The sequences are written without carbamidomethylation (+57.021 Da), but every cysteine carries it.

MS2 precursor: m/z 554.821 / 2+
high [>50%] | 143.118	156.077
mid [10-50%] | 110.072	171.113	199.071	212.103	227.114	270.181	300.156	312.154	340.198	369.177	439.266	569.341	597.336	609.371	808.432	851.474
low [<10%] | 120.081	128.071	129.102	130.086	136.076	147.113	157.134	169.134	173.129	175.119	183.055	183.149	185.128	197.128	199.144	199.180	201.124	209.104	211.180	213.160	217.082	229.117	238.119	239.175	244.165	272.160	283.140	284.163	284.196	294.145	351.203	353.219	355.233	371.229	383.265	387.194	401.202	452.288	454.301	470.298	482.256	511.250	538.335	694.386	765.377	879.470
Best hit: GIESIAVVLAH, very high, 99%
Mods: none | Chemical formula: C50H85N13O15 | Calculated mass: 1107.6288 Da | Backbone bonds with an ion: 8 of 10 | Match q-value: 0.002 | Peptide ends: one end was not made by the enzyme | Stretches of unproven order: G1-I2, S4-I5
Explained peaks:
110.072 → imm(H)
143.118 → a2+
156.077 → y1+
157.134 → int(IA-CO)
171.113 → b2+
173.129 → int(SI-CO)
185.128 → int(IA)
199.071 → int(ES-H2O)
199.144 → int(VV)
201.124 → int(SI)
209.104 → y2-H2O+
213.160 → int(VL)
217.082 → int(ES)
227.114 → y2+
270.181 → int(AVV)
272.160 → a3+
284.196 → int(IAV)
300.156 → b3+
340.198 → y3+
369.177 → b4-H2O+
371.229 → int(SIAV)
383.265 → int(IAVV)
401.202 → int(ESIA)
439.266 → y4+
482.256 → b5-H2O+
538.335 → y5+
609.371 → y6+

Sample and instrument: The study's record names Spodoptera frugiperda and Trichoplusia ni. The digest was prepared with trypsin. Charge deconvolution was applied to those fragments whose charge was readable.